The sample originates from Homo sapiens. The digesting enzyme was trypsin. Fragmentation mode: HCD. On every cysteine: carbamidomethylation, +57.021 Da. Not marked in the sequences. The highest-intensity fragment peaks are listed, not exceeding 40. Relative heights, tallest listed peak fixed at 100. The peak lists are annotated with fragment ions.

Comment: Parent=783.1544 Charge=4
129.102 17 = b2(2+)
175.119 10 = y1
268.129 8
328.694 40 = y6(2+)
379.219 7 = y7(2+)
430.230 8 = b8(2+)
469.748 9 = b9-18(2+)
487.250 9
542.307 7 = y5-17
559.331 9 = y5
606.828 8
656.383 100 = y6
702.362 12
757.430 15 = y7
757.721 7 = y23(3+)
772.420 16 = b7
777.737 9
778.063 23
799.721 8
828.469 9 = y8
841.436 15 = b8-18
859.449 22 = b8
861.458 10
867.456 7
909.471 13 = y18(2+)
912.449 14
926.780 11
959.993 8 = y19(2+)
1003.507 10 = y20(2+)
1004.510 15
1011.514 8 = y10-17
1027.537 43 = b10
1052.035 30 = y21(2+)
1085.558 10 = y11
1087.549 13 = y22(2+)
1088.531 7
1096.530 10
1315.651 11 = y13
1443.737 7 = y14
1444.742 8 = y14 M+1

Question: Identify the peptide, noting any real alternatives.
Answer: KKEVDATSPAPSTSSTVKTEGAEATPGAQKR
Est. probability: 99%

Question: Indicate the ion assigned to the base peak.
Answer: The signal at m/z 656.383 is annotated y6: the last 6 residues (PGAQKR), charge 1+.

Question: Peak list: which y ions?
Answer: y1, y5, y6, y7, y8, y11, y13, y14, y18, y19, y20, y21, y22 and y23.

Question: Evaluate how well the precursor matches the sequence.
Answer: By calculation the m/z is 783.1560, which means an error of -2.1 ppm.